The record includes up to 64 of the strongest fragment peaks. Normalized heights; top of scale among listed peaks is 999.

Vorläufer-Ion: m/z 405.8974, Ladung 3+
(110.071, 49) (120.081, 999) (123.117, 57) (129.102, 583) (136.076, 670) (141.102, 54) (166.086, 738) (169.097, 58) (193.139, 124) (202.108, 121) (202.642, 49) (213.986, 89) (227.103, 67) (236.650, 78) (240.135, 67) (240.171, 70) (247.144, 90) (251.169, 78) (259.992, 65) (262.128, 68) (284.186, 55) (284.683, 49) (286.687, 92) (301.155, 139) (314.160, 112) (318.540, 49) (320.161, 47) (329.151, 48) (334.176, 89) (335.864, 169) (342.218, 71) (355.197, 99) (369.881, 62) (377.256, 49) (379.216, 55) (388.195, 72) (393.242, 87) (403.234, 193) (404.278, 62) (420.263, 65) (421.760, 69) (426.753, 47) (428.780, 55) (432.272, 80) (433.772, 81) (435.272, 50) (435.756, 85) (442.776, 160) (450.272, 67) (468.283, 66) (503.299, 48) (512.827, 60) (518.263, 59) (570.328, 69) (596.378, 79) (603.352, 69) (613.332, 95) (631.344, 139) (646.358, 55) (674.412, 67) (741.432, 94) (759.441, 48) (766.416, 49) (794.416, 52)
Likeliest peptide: KKYPEKLYF
How sure: very strong, 99%
Modifications: none
Share of listed intensity explained: 54%
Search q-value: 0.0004
Protein match: Mediator of RNA polymerase II transcription subunit 23 (MED23, Q9ULK4)
Residues: 926-934
Organism: Homo sapiens
Measured neutral mass: 1214.670 Da
Stretches of unproven order: P4-E5, K6-L7
Assigned peaks: 120.081 (imm(F)), 129.102 (b2(2+)), 136.076 (imm(Y)), 166.086 (y1), 227.103 (int PE), 240.171 (b2-NH3), 329.151 (y2), 355.197 (int PEK), 379.216 (b6-NH3(2+)), 403.234 (b3-NH3), 420.263 (b3), 435.272 (b7-H2O(2+)), 435.756 (b7-NH3(2+)), 468.283 (int PEKL), 518.263 (int KYPE), 570.328 (y4), 631.344 (int PEKLY), 646.358 (b5)

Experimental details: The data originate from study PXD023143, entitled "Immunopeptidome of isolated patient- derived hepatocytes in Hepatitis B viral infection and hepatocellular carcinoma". Taxonomy: Homo sapiens. Sample details: extract: HLA-I bound peptides (immunoprecipitation). Prep note: protease digestion skipped. Note that the data were acquired on Orbitrap Fusion Lumos with HCD fragmentation.